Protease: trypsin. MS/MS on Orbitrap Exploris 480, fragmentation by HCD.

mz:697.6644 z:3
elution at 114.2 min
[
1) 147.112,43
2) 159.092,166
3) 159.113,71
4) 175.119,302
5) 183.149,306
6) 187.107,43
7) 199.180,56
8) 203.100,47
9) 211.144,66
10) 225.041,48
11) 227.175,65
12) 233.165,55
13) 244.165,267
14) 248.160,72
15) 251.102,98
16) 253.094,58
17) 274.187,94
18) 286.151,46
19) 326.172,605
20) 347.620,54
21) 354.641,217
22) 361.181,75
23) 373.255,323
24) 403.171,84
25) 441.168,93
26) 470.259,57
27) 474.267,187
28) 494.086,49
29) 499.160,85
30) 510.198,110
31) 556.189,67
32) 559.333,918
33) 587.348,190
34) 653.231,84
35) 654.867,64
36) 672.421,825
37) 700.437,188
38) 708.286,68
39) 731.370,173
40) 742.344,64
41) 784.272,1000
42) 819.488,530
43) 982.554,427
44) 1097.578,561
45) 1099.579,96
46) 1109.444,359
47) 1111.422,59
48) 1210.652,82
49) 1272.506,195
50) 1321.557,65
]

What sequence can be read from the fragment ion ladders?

The 3+ precursor ion, m/z 697.6644, has neutral mass 2089.971 Da.

y ladder, read from the C-terminal end, beginning with water plus a proton (19.018):
y1 175.119: +156.101 = R
y2 274.187: +99.068 = V
y3 373.255: +99.068 = V
y4 559.333: +186.078 = W
y5 672.421: +113.088 = L/I
y6 819.488: +147.067 = F
y7 982.554: +163.066 = Y
y8 1097.578: +115.024 = D
y9 1210.652: +113.074 = L/I
From the last y ion to the whole peptide (MH+): 880.33 = a gap of unknown composition

Reading from the N-terminal end, the b series starts at a proton (1.007):
b? 499.160: +498.153 = a gap of unknown composition
b? 556.189: +57.029 = G
b? 653.231: +97.042 = P
b? 784.272: +131.041 = M
b? 1109.444: +325.172 = a gap of unknown composition
b? 1272.506: +163.062 = Y

Joining the ladders at b 784.272 and y 1210.652: 97.06 = P

The steps fix [gap 498.153]GPMPLDYFLWVVR, where a mass stands for residues that they leave open. Any L could be I.

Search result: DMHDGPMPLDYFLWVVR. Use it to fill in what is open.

498.153: DMHD, 498.153 by calculation
Total: 2089.975 Da calculated, 2089.971 Da from the precursor.

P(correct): 0.99
Assignments:
- immonium W, 159.092
- y(1), 175.119
- int PL-CO, 183.149
- int PL, 211.144
- int HD, 253.094
- y(2), 274.187
- int PLD, 326.172
- y(3), 373.255
- b(8)++, 441.168
- b(4), 499.160
- b(5), 556.189
- y(4), 559.333
- b(6), 653.231
- y(5), 672.421
- b(7), 784.272
- y(6), 819.488
- y(7), 982.554
- y(8), 1097.578
- b(10), 1109.444
- y(9), 1210.652
- b(11), 1272.506